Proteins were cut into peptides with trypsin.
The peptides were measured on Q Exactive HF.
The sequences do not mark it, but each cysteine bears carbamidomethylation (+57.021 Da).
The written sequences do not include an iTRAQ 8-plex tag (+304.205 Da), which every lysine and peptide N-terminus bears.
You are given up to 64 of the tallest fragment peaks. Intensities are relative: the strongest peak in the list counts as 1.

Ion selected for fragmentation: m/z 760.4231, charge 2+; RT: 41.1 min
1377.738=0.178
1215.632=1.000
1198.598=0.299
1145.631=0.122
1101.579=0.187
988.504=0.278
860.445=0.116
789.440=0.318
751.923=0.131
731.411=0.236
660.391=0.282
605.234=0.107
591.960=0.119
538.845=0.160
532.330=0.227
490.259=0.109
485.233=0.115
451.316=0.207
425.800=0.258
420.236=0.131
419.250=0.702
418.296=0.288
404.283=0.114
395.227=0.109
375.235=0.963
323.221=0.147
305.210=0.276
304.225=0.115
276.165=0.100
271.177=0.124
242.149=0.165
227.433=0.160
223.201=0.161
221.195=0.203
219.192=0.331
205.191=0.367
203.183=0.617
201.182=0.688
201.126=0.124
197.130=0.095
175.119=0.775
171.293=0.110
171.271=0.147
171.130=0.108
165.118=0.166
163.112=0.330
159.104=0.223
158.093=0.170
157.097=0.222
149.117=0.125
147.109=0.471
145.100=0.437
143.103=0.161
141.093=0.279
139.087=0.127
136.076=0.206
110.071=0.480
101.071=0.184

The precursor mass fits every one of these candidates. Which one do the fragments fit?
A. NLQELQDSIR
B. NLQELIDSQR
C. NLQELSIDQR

A - NLQELQDSIR. Ion matches (b and y): 12 for A, 9 for B and 9 for C.

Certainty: firm
Labelled peaks:
  101.071 imm(Q)
  158.093 y1-NH3
  175.119 y1
  271.177 y2-NH3
  305.210 intact tag
  375.235 y3
  419.250 b1
  490.259 y4
  532.330 b2
  660.391 b3
  731.411 y6
  751.923 precursor-NH3^2+
  789.440 b4
  860.445 y7
  988.504 y8
  1101.579 y9
  1145.631 b7
  1215.632 b8-NH3